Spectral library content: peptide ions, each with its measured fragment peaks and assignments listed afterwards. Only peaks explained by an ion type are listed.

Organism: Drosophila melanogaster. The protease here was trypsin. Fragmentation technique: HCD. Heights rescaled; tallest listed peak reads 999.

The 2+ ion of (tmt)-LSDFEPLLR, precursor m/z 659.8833
"102.0554","251" "immonium E"
"120.0811","516" "immonium F"
"158.0925","225" "y1-NH3"
"175.1190","999" "y1"
"183.1494","511" "internal PL-CO"
"211.1442","676" "internal PL"
"230.1704","888" "whole tag"
"271.1768","247" "y2-NH3"
"277.1180","245" "internal FE"
"288.2022","176" "y2"
"315.2592","188" "a1"
"343.2542","228" "b1"
"481.3133","446" "y4-NH3"
"498.3402","739" "y4"
"545.3146","748" "b3"
"692.3826","293" "b4"
"774.4509","146" "y6"
"793.4315","134" "a5"
"821.4241","539" "b5"
Match probability: 0.99

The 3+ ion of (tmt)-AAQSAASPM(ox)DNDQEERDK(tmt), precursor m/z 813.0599
"112.0868","177" "immonium R-NH3"
"230.1704","999" "whole tag"
"301.2082","169" "b1"
"344.2505","203" "a2"
"372.2456","229" "b2"
"376.2762","328" "y1"
"517.2783","216" "y6^2+"
"587.3401","219" "b4"
"658.3760","175" "b5"
"729.4106","275" "b6"
"776.4481","165" "y4"
"791.7246","259" "precursor-CH4SO^3+"
"816.4423","166" "b7"
Match probability: 0.99

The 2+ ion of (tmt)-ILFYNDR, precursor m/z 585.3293
"112.0872","119" "immonium R-NH3"
"120.0810","626" "immonium F"
"136.0760","484" "immonium Y"
"158.0927","205" "y1-NH3"
"175.1193","999" "y1"
"230.1705","999" "whole tag"
"233.1653","105" "internal LF-CO"
"261.1602","103" "internal LF"
"273.1199","87" "y2-NH3"
"278.1139","44" "internal YN"
"315.2599","254" "a1"
"343.2550","390" "b1"
"387.1631","102" "y3-NH3"
"428.3450","44" "a2"
"456.3393","426" "b2"
"550.2281","73" "y4-NH3"
"567.2544","52" "y4"
"575.4129","68" "a3"
"603.4081","340" "b3"
"714.3221","115" "y5"
"766.4718","85" "b4"
"827.4059","212" "y6"
"995.5345","55" "b6"
Match probability: 0.99

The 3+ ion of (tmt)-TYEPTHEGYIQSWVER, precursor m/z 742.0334
"102.0554","21" "immonium E"
"110.0717","999" "immonium H"
"112.0873","38" "immonium R-NH3"
"136.0759","146" "immonium Y"
"158.0926","53" "y1-NH3"
"159.0917","98" "immonium W"
"175.1192","191" "y1"
"198.0875","44" "internal QS-H2O"
"216.0981","23" "internal QS"
"221.0923","27" "internal GY"
"230.1704","140" "whole tag"
"239.1138","49" "internal TH"
"242.1498","53" "internal IQ"
"249.0985","37" "internal HE-H2O"
"267.1089","55" "internal HE"
"274.1190","61" "internal SW"
"287.1347","26" "y2-NH3"
"303.2231","40" "a1"
"304.1617","21" "y2"
"331.2177","183" "b1"
"334.1766","22" "internal GYI"
"350.1348","45" "internal EGY"
"384.1666","20" "internal QSW-H2O"
"402.1780","26" "internal QSW"
"403.2301","32" "y3"
"466.2863","84" "a2"
"494.2817","165" "b2"
"595.3287","138" "a3"
"623.3242","364" "b3"
"676.3420","46" "y5"
"720.3770","73" "b4"
"793.4302","70" "a5"
"803.4144","93" "b5-H2O"
"821.4254","107" "b5"
"917.4819","31" "y7"
"1137.5685","39" "y9"
"1266.6078","29" "y10"
Match probability: 0.99